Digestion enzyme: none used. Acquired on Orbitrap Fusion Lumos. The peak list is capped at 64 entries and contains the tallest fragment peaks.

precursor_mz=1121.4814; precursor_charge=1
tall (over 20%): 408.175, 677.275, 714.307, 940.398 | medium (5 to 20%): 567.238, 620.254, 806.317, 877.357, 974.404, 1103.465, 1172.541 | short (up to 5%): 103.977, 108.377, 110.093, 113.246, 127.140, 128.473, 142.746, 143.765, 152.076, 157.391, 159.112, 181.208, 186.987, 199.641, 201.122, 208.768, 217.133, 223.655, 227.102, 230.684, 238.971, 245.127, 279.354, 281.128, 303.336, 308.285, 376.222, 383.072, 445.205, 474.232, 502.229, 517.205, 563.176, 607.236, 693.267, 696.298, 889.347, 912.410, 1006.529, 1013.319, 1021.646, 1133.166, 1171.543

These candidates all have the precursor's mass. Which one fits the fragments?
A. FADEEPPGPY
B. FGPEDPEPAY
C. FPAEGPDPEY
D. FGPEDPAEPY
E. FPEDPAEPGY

Answer C: FPAEGPDPEY.

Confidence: 99%
Interpreted peaks: a2 (217.13), int(PE) (227.10), b2 (245.13), y3 (408.18), b4 (445.21), a5 (474.23), b5 (502.23), int(PAEGPD) (567.24), y5 (620.25), y6 (677.28), b7-H2O (696.30), b7 (714.31), y7 (806.32), y8 (877.36), a9 (912.41), b9 (940.40), y9 (974.40), precursor-H2O (1103.47)